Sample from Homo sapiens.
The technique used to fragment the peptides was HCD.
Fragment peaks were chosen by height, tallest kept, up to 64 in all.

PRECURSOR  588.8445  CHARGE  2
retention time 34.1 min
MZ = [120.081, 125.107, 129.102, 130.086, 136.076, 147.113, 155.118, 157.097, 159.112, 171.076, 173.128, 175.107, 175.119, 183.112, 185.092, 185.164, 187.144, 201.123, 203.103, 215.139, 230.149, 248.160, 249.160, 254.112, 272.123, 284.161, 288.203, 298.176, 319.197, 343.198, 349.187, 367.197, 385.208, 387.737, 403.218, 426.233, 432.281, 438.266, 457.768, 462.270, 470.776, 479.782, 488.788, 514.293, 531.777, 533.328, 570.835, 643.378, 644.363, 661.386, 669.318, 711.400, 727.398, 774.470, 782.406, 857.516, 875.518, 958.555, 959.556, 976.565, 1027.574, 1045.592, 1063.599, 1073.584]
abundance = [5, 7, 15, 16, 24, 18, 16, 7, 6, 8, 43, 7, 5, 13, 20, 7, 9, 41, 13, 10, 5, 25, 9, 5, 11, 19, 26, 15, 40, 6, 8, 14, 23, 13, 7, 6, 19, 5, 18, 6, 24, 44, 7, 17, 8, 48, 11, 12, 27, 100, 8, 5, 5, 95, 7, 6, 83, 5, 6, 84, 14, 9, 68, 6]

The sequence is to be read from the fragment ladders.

The precursor appears at m/z 588.8445 with charge 2+; its neutral mass is 1175.674 Da.

In the y series, reading runs from the C-terminus and begins at water plus a proton (19.018):
y1 147.113: +128.095 = K
y2 248.160: +101.047 = T
y3 319.197: +71.037 = A
y4 432.281: +113.084 = L/I
y5 533.328: +101.047 = T
y6 661.386: +128.058 = Q
y7 774.470: +113.084 = L/I
y8 875.518: +101.048 = T
y9 976.565: +101.047 = T
y10 1063.599: +87.034 = S
From: last y ion; to: whole peptide (MH+); difference: 113.08 = L/I

b ladder (N-terminus first), start = proton (1.007):
b2 201.123: +200.116 = maybe L/I + S, or T + V; order not shown
b4 403.218: +202.095 = maybe A + M, or T + T; order not shown
b6 644.363: +241.145 = maybe L/I + Q; order not shown

The matched peptide reads LSTTLQTIATK and has a calculated mass of 1175.676 Da. Telling L from I takes more than these masses.

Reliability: near certain
Peak identities: [(147.113, "y1"), (248.160, "y2"), (319.197, "y3"), (432.281, "y4"), (533.328, "y5"), (661.386, "y6"), (774.470, "y7"), (387.737, "y7(2+)"), (875.518, "y8"), (438.266, "y8(2+)"), (976.565, "y9"), (488.788, "y9(2+)"), (1063.599, "y10"), (201.123, "b2"), (403.218, "b4"), (644.363, "b6"), (129.102, "y1-18"), (130.086, "y1-17"), (230.149, "y2-18"), (643.378, "y6-18"), (958.555, "y9-18"), (479.782, "y9-18(2+)"), (1045.592, "y10-18"), (183.112, "b2-18"), (284.161, "b3-18"), (385.208, "b4-18"), (727.398, "b7-18"), (173.128, "a2"), (175.107, "internal TT-28"), (185.092, "internal TT-18"), (187.144, "internal TL-28"), (203.103, "internal TT"), (215.139, "internal TL"), (343.198, "internal TLQ"), (959.556, "y9-18 isotope")]